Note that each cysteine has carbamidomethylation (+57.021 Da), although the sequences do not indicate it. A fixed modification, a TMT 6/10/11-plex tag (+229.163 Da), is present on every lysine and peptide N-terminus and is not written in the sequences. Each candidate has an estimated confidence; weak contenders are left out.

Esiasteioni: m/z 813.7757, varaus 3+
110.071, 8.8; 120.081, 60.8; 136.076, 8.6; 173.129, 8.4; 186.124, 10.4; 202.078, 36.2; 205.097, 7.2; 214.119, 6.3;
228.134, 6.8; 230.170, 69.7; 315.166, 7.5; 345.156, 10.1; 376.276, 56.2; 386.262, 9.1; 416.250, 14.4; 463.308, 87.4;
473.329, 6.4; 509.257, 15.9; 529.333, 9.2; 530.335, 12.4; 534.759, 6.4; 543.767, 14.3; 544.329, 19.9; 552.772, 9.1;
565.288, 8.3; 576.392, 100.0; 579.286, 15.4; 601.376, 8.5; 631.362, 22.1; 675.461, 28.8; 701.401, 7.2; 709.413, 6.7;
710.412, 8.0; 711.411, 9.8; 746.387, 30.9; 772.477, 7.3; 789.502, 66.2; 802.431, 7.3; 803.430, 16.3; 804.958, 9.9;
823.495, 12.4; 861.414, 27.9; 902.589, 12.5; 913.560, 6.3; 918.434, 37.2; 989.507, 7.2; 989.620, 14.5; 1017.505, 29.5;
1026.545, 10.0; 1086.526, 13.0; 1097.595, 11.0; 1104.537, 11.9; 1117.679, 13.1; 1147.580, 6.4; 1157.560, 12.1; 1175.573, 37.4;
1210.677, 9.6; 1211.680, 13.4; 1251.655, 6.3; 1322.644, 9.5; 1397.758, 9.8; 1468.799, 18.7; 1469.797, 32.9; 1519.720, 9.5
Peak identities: {"576.392": "y3", "463.308": "y2", "230.170": "cleaved tag", "789.502": "y5", "120.081": "immonium F", "376.276": "y1", "1175.573": "b11", "918.434": "b8", "746.387": "b6", "1017.505": "b9", "675.461": "y4", "861.414": "b7", "631.362": "b5", "544.329": "b4", "989.620": "y7", "1117.679": "y9", "1086.526": "b10-H2O", "902.589": "y6", "1157.560": "b11-H2O", "1104.537": "b10", "186.124": "internal-NV-CO", "1322.644": "b12", "1519.720": "b15-H2O", "386.262": "b2", "315.166": "internal-SIN", "772.477": "y5-NH3", "205.097": "internal-FG", "989.507": "a9", "228.134": "internal-IN", "1147.580": "a11", "214.119": "internal-NV"}
Candidate sequences: {"GVGTSN[Deamidated]N[Deamidated]GVSAFGASINVLSK": "leaning", "GVGTSN[Deamidated]N[Deamidated]GVSAFGASINVISK": "doubtful"}
Leucine and isoleucine cannot be told apart here.

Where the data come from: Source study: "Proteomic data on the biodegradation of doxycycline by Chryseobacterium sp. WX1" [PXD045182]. The sample was prepared from Chryseobacterium sp. P567. Sample details: strain: WX1; material: cells; time: 24 h; medium: doxycycline degradation medium. The protein sample was treated with trypsin for digestion. Instrument: Orbitrap Exploris 480 (fragmentation by HCD).